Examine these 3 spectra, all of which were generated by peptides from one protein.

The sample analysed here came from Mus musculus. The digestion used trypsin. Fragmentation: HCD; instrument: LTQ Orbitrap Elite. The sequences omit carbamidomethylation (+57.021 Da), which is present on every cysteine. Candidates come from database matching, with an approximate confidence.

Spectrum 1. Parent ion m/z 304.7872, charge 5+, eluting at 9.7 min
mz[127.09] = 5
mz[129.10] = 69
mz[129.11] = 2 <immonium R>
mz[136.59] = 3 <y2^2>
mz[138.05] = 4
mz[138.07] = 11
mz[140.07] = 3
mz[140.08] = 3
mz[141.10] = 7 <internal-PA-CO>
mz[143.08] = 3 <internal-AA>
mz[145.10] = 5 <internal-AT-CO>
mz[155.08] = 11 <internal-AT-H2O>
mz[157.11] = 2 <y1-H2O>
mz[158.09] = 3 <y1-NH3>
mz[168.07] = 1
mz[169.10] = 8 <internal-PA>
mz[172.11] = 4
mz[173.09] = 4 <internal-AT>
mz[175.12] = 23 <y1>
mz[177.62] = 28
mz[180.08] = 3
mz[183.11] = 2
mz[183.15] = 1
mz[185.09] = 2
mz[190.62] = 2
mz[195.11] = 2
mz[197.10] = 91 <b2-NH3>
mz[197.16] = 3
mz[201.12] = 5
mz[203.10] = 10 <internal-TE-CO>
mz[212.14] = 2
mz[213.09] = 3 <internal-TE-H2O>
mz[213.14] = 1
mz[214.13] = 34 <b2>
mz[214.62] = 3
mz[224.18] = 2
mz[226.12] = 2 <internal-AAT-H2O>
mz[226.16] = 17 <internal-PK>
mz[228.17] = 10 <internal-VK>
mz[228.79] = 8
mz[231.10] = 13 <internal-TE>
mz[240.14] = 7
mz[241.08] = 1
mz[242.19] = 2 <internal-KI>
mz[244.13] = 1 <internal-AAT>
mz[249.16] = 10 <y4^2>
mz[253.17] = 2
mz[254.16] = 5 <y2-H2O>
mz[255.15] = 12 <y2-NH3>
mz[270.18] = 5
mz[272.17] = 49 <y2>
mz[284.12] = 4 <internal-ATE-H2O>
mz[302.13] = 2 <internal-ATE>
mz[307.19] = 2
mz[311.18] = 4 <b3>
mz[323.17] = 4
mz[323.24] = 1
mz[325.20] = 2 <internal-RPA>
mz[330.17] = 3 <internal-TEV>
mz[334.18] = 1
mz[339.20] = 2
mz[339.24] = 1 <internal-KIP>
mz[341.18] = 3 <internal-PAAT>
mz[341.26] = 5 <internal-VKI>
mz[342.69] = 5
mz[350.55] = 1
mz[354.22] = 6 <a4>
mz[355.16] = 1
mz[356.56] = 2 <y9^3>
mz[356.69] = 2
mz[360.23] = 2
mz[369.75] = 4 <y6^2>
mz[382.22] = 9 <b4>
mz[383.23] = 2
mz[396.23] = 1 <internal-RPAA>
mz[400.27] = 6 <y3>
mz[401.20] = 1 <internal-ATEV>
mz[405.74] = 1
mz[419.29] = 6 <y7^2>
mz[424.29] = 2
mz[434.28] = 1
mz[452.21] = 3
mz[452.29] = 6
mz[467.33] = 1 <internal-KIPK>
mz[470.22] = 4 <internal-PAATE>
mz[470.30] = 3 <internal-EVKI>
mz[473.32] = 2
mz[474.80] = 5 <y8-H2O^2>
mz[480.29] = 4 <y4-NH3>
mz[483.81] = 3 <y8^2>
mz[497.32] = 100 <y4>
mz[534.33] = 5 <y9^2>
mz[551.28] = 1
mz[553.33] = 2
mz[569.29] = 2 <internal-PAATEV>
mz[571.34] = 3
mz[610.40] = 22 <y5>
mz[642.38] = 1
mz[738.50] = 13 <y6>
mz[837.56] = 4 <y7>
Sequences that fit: {"GRPAATEVKIPKPR": 0.99}

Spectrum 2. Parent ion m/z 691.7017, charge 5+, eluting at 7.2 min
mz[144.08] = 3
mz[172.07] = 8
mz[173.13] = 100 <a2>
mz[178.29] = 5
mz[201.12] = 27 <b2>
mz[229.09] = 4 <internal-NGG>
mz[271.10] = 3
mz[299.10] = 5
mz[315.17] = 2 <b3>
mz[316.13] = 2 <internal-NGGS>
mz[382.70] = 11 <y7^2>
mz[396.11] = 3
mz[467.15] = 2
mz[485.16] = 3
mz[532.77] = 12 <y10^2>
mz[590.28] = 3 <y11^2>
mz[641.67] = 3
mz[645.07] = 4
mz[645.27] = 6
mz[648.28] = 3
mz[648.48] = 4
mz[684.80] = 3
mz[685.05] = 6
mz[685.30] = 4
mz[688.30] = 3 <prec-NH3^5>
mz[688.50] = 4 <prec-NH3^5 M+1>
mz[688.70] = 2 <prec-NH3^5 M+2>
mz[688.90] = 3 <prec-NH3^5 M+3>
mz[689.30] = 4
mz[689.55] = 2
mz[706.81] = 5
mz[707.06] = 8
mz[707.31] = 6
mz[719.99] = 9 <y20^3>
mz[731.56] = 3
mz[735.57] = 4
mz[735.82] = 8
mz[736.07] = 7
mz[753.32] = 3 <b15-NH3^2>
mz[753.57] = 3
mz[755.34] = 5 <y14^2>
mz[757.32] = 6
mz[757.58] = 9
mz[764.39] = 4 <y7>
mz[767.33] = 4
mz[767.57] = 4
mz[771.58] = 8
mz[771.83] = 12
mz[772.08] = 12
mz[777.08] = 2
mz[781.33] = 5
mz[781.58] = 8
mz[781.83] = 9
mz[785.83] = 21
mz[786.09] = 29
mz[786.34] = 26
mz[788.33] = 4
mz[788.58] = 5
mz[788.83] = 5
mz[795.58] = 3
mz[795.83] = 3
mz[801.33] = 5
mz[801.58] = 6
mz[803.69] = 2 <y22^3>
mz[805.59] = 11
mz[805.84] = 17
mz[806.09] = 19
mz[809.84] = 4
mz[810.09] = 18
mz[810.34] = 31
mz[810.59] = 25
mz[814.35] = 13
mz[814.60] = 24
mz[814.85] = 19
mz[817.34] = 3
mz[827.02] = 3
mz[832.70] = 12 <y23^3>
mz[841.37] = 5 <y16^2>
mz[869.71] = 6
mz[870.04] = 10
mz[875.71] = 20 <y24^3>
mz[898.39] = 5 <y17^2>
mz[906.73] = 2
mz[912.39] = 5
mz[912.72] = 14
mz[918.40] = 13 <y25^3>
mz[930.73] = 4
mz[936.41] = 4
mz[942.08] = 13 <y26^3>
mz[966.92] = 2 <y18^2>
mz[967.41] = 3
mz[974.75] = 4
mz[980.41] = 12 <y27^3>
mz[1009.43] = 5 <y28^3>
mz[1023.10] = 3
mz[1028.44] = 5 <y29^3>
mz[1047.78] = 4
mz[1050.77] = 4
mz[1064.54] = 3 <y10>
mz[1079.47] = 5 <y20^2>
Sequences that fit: {"SLNGGSDAQESNHPQHNGDSNEDGKDSREASSK": 0.99}

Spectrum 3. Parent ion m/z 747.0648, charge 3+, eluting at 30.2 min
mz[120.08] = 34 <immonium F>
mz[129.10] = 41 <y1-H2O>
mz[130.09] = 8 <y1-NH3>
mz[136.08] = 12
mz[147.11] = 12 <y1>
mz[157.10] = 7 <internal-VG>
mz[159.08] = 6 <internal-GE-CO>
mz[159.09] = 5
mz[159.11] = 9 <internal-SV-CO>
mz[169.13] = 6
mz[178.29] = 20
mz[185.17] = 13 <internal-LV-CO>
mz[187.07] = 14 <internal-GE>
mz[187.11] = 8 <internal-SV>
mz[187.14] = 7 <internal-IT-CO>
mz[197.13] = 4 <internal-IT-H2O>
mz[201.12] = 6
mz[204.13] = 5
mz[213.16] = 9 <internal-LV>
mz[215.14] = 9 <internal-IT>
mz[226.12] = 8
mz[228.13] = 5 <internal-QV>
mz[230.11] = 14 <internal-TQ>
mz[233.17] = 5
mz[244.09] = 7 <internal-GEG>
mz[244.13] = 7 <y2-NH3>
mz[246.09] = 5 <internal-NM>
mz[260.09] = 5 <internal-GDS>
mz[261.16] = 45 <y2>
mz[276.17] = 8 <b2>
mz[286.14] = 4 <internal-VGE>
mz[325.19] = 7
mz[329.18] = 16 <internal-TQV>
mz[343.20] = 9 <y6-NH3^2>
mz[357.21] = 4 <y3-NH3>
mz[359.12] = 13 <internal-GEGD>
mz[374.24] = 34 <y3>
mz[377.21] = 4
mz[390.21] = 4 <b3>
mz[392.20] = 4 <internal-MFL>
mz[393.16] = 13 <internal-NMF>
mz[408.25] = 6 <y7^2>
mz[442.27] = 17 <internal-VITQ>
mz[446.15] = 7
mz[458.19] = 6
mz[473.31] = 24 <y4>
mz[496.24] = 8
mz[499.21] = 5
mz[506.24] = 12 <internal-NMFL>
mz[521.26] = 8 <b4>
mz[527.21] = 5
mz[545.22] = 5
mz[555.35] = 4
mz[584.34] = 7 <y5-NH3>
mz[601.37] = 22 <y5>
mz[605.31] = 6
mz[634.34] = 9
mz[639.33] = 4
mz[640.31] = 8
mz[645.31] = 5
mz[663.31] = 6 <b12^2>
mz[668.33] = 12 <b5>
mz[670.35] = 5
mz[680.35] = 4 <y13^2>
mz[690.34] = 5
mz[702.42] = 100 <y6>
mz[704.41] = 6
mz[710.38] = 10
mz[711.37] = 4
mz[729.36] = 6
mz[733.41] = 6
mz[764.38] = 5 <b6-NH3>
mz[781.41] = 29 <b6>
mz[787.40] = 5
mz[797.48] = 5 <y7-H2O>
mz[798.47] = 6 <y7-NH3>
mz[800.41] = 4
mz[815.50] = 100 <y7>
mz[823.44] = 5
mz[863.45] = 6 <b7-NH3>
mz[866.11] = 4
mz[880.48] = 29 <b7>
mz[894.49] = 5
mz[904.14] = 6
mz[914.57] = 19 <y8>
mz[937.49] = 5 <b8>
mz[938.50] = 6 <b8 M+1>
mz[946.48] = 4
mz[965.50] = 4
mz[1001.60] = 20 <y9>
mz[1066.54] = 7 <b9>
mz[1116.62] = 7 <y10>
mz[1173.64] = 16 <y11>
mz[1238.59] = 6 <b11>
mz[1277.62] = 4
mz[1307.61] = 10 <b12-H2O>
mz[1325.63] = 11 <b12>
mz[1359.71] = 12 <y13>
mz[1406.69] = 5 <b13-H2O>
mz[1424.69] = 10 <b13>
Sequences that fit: {"FKNMFLVGEGDSVITQVLNK": 0.99}

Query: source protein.
PC4 and SFRS1-interacting protein (Psip1, Q99JF8).

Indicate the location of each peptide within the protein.
GRPAATEVKIPKPR (180-193), FKNMFLVGEGDSVITQVLNK (421-440), SLNGGSDAQESNHPQHNGDSNEDGKDSREASSK (475-507).

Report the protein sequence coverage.
The sequence coverage is 67 of 528 residues, equal to 13%.